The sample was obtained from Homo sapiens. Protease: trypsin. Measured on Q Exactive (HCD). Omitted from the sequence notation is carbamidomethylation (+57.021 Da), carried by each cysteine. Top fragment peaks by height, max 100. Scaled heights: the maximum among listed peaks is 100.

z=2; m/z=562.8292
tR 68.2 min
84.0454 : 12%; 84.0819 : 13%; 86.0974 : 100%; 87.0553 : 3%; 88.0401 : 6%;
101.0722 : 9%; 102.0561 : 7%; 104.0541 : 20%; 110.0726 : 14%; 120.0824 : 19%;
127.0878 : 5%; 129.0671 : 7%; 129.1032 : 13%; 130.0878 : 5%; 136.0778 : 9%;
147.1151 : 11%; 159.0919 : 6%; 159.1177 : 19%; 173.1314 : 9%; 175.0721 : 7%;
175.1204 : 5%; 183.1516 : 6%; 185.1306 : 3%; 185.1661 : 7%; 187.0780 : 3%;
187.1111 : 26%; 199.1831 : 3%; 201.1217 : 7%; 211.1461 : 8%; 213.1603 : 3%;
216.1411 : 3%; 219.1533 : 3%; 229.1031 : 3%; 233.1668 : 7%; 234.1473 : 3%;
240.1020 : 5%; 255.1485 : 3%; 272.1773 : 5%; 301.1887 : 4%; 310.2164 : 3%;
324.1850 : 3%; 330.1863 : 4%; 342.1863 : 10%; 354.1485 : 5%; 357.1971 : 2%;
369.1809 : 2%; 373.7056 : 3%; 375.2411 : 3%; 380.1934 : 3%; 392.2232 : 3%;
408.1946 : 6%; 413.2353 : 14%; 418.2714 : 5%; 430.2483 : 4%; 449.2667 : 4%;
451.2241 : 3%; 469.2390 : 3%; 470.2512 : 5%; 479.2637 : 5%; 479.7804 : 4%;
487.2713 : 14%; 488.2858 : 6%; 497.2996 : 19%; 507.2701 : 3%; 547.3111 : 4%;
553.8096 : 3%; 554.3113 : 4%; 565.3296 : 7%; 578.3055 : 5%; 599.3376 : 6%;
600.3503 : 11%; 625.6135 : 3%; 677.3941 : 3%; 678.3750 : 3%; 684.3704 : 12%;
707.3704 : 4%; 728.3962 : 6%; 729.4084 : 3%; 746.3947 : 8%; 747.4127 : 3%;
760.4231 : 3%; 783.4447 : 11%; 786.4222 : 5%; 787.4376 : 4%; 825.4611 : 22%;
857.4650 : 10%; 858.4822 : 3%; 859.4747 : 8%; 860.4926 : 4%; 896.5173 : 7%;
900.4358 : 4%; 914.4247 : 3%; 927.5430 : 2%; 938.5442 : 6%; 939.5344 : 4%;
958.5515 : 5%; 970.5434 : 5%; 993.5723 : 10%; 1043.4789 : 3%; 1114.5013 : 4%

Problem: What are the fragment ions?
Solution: y1 +K (147.1151) | y4 +VAT (418.2714) | y6 +YF (728.3962) | y7 +P (825.4611) | y7++ (413.2353) | y8 +L (938.5442) | b2 +SV (187.1111) | y1-H2O (129.1032) | y1-NH3 (130.0878) | y3-H2O (301.1887) | b8-H2O (859.4747) | a2 (159.1177) | precursor-NH3++ (554.3113) | int(VLP) (310.2164) | int(PYF) (408.1946) | int(PYFV) (507.2701) | int(PYFVA) (578.3055) | immonium K-NH3 (84.0819) | immonium L/I (86.0974) | immonium F (120.0824) | immonium Y (136.0778)

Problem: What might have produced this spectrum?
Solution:
  SVLPYFVATK	0.99

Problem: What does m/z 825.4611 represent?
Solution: The identity of the m/z 825.4611 peak is y7: the last 7 residues (PYFVATK), charge 1+.

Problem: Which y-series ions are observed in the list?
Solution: y1, y4, y6, y7 and y8.